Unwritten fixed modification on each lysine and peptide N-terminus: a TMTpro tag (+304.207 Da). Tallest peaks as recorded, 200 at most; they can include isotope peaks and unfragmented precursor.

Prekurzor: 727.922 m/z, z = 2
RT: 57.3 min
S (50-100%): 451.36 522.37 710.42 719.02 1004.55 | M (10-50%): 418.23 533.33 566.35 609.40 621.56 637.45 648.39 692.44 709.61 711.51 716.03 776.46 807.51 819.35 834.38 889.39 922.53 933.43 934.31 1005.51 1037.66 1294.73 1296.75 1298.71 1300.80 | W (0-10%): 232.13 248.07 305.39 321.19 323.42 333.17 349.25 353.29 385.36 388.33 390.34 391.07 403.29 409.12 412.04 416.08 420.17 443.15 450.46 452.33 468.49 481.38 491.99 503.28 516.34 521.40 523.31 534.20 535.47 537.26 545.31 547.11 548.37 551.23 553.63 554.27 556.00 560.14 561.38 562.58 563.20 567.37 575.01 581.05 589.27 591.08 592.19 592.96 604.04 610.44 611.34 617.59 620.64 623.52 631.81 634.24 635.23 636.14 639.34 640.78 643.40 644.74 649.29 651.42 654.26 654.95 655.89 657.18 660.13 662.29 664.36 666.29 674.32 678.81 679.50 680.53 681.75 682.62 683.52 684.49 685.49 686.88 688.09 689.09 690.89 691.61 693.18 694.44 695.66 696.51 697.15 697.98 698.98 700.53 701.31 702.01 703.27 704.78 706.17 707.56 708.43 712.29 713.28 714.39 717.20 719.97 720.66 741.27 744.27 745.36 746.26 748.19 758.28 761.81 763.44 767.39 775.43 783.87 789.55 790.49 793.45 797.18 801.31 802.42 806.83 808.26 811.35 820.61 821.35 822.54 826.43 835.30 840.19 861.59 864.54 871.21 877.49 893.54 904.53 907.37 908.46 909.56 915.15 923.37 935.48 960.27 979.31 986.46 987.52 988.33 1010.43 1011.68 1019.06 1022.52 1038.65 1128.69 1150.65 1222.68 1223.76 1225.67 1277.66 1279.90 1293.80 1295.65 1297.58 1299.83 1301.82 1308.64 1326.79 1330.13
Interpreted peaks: 451.36 y1; 566.35 y2; 679.50 y3; 807.51 y4; 922.53 y5; 1037.66 y6; 418.23 b1; 533.33 b2; 648.39 b3; 776.46 b4; 889.39 b5; 1004.55 b6; 548.37 y2-H2O; 904.53 y5-H2O; 390.34 a1; 719.02 prec-H2O++; 452.33 y1 isotope; 534.20 b2 isotope; 567.37 y2 isotope; 649.29 b3 isotope; 680.53 y3 isotope; 923.37 y5 isotope; 1005.51 b6 isotope; 1038.65 y6 isotope
Rank 1: IDDQIDK (firm)
Modified residues: only the fixed ones
Explained intensity: 38%
Bond coverage: 6 of 6
Source protein: Calcium-dependent secretion activator (Cadps, Q9NHE5)
Organism: Drosophila melanogaster
Observed mass: 1453.829 Da
Stretches of unproven order: none

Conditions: The biological source of the sample is Drosophila melanogaster. Protease used: trypsin. Fragmentation: CID; instrument: Orbitrap Fusion Lumos. Fragment tolerance: 0.5 m/z.